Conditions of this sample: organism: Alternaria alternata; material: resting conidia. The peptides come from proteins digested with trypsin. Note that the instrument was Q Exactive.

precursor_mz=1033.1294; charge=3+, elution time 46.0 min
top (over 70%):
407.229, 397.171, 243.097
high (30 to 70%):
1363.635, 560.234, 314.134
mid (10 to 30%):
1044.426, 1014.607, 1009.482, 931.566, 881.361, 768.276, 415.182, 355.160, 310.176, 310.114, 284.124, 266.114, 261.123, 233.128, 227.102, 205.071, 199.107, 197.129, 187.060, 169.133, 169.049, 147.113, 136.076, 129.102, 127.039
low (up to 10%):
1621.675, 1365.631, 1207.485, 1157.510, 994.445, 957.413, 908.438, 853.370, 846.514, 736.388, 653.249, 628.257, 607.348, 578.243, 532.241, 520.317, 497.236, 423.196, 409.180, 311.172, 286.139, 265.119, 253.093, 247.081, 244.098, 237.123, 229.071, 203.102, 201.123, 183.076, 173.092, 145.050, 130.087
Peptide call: [Acetyl]-AEATYYIDEDVGHDIPEQTGDESLPYK - very strong, 99%
Modified residues: acetylation on the N-terminus
Chemical formula: C136H197N31O52
Calculated mass: 3096.3724 Da
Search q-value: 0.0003
Protein match: asparagine--tRNA ligase (AA0117_g4834, A0A177DCI2)
Position in protein: 2-28
Measured neutral mass: 3096.366 Da
Order not fixed by the main ion series: A1-E2, Y6-D14, P16-Q18, G20-D21
Explained peaks: [(129.102, "y1-H2O"), (130.087, "y1-NH3"), (136.076, "Imm-Y"), (147.113, "y1"), (173.092, "int. AT"), (199.107, "int. PE-CO"), (201.123, "int. SL"), (227.102, "int. PE"), (233.128, "int. PY-CO"), (237.123, "int. TY-CO"), (243.097, "b2"), (253.093, "int. HD"), (261.123, "int. PY"), (265.119, "int. TY"), (286.139, "a3"), (310.114, "int. GHD"), (310.176, "y2"), (314.134, "b3"), (355.160, "int. PEQ"), (397.171, "b4-H2O"), (407.229, "y3"), (409.180, "int. DVGH"), (415.182, "b4"), (423.196, "int. GHDI"), (520.317, "y4"), (560.234, "b5-H2O"), (578.243, "b5"), (607.348, "y5"), (628.257, "int. PEQTGD"), (736.388, "y6"), (908.438, "y8"), (1009.482, "y9"), (1363.635, "y12"), (1621.675, "b14")]